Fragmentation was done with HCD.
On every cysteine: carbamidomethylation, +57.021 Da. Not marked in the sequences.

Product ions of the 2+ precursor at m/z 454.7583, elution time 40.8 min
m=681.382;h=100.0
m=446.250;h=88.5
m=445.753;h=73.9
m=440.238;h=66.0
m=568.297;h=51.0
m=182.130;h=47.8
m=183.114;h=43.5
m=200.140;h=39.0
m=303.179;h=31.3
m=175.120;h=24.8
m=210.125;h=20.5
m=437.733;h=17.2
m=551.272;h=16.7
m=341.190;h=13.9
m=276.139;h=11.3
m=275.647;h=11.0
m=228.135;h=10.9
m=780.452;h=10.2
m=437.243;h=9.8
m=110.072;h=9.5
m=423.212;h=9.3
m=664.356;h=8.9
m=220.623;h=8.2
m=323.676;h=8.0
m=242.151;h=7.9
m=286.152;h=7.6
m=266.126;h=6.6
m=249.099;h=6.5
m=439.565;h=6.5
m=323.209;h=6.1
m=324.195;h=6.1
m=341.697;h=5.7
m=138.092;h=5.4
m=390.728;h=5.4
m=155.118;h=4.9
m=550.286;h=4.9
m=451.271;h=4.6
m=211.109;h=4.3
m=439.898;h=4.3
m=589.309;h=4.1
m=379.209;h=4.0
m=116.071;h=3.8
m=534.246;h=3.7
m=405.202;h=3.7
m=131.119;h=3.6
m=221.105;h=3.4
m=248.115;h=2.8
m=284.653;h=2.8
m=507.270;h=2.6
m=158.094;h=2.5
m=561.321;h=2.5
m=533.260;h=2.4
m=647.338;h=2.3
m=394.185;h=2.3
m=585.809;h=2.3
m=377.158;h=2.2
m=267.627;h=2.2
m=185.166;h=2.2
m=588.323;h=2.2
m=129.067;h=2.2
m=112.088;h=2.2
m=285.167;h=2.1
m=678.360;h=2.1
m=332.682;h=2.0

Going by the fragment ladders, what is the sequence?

With a charge of 2+, the precursor at m/z 454.7583 amounts to 907.502 Da as a neutral molecule.

From the C-terminus, the y series, with water plus one proton (19.018) as its origin:
y1 175.120: +156.102 = R
y2 303.179: +128.059 = Q
y3 440.238: +137.059 = H
y4 568.297: +128.059 = Q
y5 681.382: +113.085 = L/I
y6 780.452: +99.070 = V
Remaining mass between the last y ion and MH+: 128.06 = Q

It matches QVLQHQR, which is 907.499 Da by calculation. The mass differences alone cannot distinguish L from I.

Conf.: 0.99
Marked peaks: y5 681.382, precursor-NH3++ 446.250, precursor-H2O++ 445.753, y3 440.238, y4 568.297, a2 200.140, y2 303.179, y1 175.120, b2-H2O 210.125, y4-NH3 551.272, y4-NH3++ 276.139, b2 228.135, y6 780.452, Imm-H 110.072, y3-NH3 423.212, y5-NH3 664.356, internal-LQ 242.151, y2-NH3 286.152, internal-QH 266.126, b3-H2O 323.209, b3-NH3 324.195, y6++ 390.728, y4-H2O 550.286, b4-H2O 451.271, b2-NH3 211.109, b5-NH3 589.309, internal-LQH 379.209, y4++ 284.653, internal-LQHQ 507.270, y1-NH3 158.094, internal-QHQ 394.185, b5-H2O 588.323, Imm-R-NH3 112.088, y2-H2O 285.167, y5-NH3++ 332.682